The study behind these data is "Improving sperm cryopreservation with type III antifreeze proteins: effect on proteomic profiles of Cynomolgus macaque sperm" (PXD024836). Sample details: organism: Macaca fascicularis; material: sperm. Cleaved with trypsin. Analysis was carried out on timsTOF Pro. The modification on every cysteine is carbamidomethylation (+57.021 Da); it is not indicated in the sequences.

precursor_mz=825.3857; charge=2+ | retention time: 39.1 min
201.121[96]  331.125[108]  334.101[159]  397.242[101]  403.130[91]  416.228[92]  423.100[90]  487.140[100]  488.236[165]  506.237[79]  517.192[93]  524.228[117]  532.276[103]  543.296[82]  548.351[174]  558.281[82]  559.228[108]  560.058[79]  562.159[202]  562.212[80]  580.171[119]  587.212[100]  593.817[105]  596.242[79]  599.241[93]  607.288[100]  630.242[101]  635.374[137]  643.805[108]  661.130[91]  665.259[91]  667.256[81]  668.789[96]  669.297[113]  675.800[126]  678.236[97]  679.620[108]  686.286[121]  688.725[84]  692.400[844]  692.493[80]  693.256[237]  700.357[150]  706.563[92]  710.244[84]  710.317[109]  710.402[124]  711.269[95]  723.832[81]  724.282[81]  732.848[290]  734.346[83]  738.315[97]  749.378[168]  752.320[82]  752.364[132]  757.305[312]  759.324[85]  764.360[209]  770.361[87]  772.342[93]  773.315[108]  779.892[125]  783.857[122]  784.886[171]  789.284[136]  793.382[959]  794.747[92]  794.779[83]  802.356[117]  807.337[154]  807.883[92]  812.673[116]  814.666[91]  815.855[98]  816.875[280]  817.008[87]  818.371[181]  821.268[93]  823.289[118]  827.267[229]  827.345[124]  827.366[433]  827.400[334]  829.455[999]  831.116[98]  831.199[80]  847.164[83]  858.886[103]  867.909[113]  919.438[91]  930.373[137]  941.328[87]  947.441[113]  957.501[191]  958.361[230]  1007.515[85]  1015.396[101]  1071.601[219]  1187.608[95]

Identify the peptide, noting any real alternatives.
GEM[Oxidation]MDLQHGSLFLR
P(correct): 85%
Alternatives: GEMM[Oxidation]DLQHGSLFLR, probability 10%
The doubt is over which residue is modified.

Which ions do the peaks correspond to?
[(334.101, "b3"), (548.351, "y4"), (562.159, "b5-H2O"), (580.171, "b5"), (599.241, "b11-H2O 2+"), (635.374, "y5"), (665.259, "a6"), (692.400, "y6"), (693.256, "b6"), (723.832, "y12-NH3 2+"), (738.315, "b13 2+"), (757.305, "b7-CH4SO"), (793.382, "precursor-CH4SO 2+"), (816.875, "precursor-NH3 2+"), (829.455, "y7"), (930.373, "a8"), (941.328, "b8-NH3"), (957.501, "y8"), (958.361, "b8"), (1015.396, "b9")]

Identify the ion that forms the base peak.
m/z 829.455 is identified as y7, representing the last 7 residues (HGSLFLR), charge 1+.